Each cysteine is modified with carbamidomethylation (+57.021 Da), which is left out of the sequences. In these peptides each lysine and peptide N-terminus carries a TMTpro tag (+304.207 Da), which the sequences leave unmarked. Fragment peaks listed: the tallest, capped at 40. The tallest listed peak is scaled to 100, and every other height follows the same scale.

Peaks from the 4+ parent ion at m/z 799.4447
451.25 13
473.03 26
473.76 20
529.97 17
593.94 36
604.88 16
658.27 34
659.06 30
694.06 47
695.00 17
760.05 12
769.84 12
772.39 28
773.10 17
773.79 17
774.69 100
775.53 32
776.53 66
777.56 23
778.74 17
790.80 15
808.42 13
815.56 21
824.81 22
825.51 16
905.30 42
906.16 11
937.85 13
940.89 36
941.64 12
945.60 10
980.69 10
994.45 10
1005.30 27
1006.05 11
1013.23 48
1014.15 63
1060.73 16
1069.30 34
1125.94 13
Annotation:
  451.25 y1+
  776.53 y4+
  604.88 y5++
  774.69 y8++
  825.51 y9++
  905.30 y10++
  940.89 y11++
  1005.30 y12++
  1069.30 y13++
  1125.94 y14++
  808.42 b4+
  945.60 b5+
  529.97 b6++
  593.94 b7++
  658.27 b8++
  694.06 b9++
  773.79 b10++
  937.85 b13++
  994.45 b14++
  815.56 b11-H2O++
  777.56 y4+ iso1
Peptide candidates:
* FLNEHLQEACTPELKPVEK (prob. 99%)
Monoisotopic mass: 3193.7627 Da; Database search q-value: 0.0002; Taxon: Homo sapiens

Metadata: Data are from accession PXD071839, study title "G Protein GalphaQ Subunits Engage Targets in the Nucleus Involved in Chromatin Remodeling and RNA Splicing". The sample comes from Homo sapiens. Conditions of this sample: strain: HEK293A; material: cells; extract: streptavidin pulldown of biotinylated proteins; multiplexed conditions: Galphaq(Q209L)-TurboID, Galphaq(wild type)-TurboID, TurboID-CaaX control. Proteolytic enzyme: trypsin. The instrument was Orbitrap Fusion, and the fragmentation method was CID. Fragments were measured at unit resolution, so match them within 0.5 m/z.